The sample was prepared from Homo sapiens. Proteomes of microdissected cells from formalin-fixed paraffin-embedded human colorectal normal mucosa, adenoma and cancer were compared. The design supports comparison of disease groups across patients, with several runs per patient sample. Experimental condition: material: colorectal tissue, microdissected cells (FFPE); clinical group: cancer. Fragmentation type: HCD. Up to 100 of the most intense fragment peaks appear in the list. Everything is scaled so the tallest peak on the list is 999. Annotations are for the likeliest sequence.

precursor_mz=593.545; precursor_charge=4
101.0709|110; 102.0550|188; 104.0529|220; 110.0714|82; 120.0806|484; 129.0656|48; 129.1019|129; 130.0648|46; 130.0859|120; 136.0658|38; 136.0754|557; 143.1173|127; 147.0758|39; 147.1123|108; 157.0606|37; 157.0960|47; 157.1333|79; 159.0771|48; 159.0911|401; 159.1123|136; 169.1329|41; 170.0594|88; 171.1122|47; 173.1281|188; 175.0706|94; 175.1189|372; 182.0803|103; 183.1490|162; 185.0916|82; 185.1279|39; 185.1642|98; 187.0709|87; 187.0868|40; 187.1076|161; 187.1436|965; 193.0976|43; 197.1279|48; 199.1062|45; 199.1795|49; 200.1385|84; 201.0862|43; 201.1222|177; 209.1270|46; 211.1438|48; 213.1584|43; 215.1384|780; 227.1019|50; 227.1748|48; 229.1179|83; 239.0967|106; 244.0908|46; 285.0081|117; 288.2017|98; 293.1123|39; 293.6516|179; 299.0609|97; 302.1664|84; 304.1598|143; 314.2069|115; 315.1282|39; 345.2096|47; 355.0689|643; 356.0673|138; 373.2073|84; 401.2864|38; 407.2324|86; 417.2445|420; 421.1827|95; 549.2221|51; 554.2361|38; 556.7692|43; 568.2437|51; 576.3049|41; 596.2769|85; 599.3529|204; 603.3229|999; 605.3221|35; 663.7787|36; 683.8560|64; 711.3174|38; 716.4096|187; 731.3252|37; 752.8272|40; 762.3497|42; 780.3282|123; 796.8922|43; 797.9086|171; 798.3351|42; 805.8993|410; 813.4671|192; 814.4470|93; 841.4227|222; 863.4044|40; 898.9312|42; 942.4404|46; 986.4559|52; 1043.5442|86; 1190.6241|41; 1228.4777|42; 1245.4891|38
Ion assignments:
y1 175.1189
y2 304.1598
y3 417.2445
y3++ 209.1270
y4 603.3229
y4++ 302.1664
y5 716.4096
y6 813.4671
y6++ 407.2324
y8 1043.5442
y9 1190.6241
y13++ 805.8993
y14++ 863.4044
y15++ 898.9312
y16++ 942.4404
b2 215.1384
b3 314.2069
y4-NH3++ 293.6516
y11-H2O++ 683.8560
y13-H2O++ 796.8922
b2-H2O 197.1279
a2 187.1436
internal SS-CO 147.0758
internal SS-H2O 157.0606
internal SA 159.0771
internal VS-CO 159.1123
internal TP-CO 171.1122
internal SS 175.0706
internal PI-CO 183.1490
internal LV-CO 185.1642
internal AD 187.0709
internal VS 187.1076
internal TP 199.1062
internal PI 211.1438
internal LV 213.1584
internal PE 227.1019
internal PEGH 421.1827
imm. E 102.0550
imm. H 110.0714
imm. F 120.0806
imm. W 159.0911
Leading candidate: TLVSSSADPEGHFETPIWIER, 99%
Modified residues: none; Theoretical neutral mass: 2370.1492 Da; Intensity explained: 57%; Bond coverage: 14 of 20; From protein: Neutral alpha-glucosidase AB (GANAB, Q14697); Taxon: Homo sapiens; Precursor neutral mass: 2370.151 Da; Order taken from the database: T1-L2, P9-H12, E14-T15